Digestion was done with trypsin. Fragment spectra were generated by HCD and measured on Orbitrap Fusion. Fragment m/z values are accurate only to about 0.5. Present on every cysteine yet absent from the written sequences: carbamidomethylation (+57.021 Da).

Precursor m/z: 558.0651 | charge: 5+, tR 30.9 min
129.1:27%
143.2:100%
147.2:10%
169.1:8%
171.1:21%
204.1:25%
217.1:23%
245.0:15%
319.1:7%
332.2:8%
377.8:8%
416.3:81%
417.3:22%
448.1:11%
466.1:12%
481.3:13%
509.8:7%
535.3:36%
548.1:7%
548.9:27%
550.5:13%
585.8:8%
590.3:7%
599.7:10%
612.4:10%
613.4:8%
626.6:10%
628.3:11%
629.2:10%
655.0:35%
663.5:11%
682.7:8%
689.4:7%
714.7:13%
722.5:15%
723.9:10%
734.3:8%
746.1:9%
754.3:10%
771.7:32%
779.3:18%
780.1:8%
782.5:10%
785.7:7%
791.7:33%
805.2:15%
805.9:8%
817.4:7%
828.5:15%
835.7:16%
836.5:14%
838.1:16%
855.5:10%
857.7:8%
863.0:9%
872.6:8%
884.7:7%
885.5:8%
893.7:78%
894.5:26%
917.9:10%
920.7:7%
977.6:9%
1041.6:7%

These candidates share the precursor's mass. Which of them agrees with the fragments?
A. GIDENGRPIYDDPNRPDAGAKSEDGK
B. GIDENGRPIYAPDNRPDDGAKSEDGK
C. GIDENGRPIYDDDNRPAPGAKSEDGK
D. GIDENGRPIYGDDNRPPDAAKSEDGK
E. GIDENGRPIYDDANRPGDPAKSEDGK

Chosen: E (GIDENGRPIYDDANRPGDPAKSEDGK).

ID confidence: 0.99
Peak annotations: 147.2: y1 | 204.1: y2 | 319.1: y3 | 448.1: y4 | 535.3: y5 | 663.5: y6 | 332.2: y6 2+ | 734.3: y7 | 416.3: y8 2+ | 779.3: y15 2+ | 917.9: y17 2+ | 612.4: y17 3+ | 682.7: y19 3+ | 791.7: y22 3+ | 171.1: b2 | 129.1: y1-H2O | 143.2: a2